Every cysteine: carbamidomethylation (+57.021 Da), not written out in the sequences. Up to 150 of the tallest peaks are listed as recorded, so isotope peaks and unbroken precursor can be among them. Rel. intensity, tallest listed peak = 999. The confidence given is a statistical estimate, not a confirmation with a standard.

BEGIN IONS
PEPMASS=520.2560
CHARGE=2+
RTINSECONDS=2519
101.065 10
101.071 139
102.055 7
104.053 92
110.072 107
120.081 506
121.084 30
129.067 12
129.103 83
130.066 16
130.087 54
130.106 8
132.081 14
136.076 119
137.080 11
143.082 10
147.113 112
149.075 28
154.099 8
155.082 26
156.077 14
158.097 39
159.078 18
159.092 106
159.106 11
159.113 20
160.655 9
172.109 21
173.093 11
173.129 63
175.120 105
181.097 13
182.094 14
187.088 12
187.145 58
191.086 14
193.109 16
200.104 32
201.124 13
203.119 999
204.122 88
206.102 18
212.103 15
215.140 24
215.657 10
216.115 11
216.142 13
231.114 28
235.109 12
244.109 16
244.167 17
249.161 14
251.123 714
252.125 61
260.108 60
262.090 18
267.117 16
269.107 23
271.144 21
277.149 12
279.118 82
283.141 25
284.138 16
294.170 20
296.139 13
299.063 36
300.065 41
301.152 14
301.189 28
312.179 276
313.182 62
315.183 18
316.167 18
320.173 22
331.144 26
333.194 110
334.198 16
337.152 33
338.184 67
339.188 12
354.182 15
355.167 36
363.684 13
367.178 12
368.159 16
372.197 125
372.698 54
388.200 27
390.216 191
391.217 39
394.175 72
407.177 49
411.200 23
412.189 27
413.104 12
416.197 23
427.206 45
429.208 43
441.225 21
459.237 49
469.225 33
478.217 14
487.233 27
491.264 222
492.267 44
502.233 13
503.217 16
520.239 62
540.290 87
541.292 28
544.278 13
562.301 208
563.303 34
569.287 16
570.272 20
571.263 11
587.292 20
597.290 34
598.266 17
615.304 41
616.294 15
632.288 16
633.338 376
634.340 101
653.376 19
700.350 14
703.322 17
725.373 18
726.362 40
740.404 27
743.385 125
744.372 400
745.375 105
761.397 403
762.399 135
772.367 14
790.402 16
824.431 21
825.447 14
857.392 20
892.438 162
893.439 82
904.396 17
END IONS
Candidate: FMQAATGWK - very high
Modified residues: none; Mass error: +1.7 ppm; Matched intensity: 58%; Bonds covered: 8 of 8; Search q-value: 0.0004
Identified fragments:
147.113  y1 +K
333.194  y2 +W
390.216  y3 +G
491.264  y4 +T
562.301  y5 +A
633.338  y6 +A
761.397  y7 +Q
892.438  y8 +M
279.118  b2 +FM
407.177  b3 +Q
478.217  b4 +A
129.103  y1-H2O
130.087  y1-NH3
315.183  y2-H2O
316.167  y2-NH3
743.385  y7-H2O
744.372  y7-NH3
372.197  y7-H2O^2+
632.288  b6-H2O
251.123  a2
143.082  int(AA)
155.082  int(AT-H2O)
159.078  int(TG)
172.109  int(QA-CO)
173.093  int(AT)
200.104  int(QA)
216.115  int(GW-CO)
244.109  int(GW)
260.108  int(MQ)
301.152  int(AATG)
331.144  int(MQA)
416.197  int(ATGW)
101.071  imm. Q
104.053  imm. M
120.081  imm. F
159.092  imm. W
121.084  imm. F 13C
130.106  y1-H2O 13C
252.125  a2 13C
334.198  y2 13C
372.698  y7-H2O^2+ 13C
391.217  y3 13C
492.267  y4 13C
563.303  y5 13C
634.340  y6 13C
745.375  y7-NH3 13C
762.399  y7 13C
893.439  y8 13C

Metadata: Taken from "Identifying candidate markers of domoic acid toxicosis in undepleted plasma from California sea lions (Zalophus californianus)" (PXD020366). Sample source (organism): Zalophus californianus. Sample details: material: plasma, undepleted. The digest was prepared with trypsin. Measured on Orbitrap Fusion Lumos.